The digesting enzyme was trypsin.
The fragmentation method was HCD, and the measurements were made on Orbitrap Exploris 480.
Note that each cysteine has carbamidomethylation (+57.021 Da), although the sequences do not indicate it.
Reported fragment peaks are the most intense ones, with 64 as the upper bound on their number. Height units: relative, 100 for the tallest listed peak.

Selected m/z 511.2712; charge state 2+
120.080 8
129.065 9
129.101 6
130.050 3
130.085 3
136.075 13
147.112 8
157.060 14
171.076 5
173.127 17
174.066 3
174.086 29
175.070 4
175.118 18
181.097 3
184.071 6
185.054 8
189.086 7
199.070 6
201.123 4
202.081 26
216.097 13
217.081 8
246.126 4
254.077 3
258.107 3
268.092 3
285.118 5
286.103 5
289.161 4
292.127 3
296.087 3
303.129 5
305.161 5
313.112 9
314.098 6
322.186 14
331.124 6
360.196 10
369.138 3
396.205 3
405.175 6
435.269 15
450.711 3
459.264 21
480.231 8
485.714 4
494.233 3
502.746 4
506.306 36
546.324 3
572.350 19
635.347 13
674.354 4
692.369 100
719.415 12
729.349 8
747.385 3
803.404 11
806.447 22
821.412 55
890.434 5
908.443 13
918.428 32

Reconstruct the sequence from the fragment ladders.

The precursor m/z of 511.2712 at charge 2+ translates to a neutral mass of 1020.528 Da.

y ladder, starting at 19.018 for water plus a proton, read from the C-terminus:
y1 175.118: +156.100 = R
y 289.161: +114.043 = a gap consistent with N, or G + G
y 360.196: +71.035 = A
y 459.264: +99.068 = V
y 572.350: +113.086 = L/I
y 719.415: +147.065 = F
y 806.447: +87.032 = S
Taking the last y ion from MH+ leaves 215.09 = a gap (could be N + T, or Q + S, in either order)

b series read N-terminus first; origin at a proton (1.007):
b2 216.097: +215.090 = a gap (could be N + T, or Q + S, in either order)
b3 303.129: +87.032 = S

Sequence with mass gaps: [gap 215.090]SFLVA[gap 114.043]R. L = Leu or Ile.

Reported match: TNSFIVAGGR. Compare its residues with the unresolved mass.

- TN: calculated 215.091, observed 215.090
- GG: calculated 114.043, observed 114.043
Total: 1020.535 Da calculated, 1020.528 Da from the precursor.

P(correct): 0.90
Peak labels: 175.12 y1 | 289.16 y3 | 360.20 y4 | 459.26 y5 | 572.35 y6 | 719.42 y7 | 806.45 y8 | 216.10 b2 | 303.13 b3 | 199.07 b2-17 | 285.12 b3-18 | 286.10 b3-17 | 120.08 imm(F)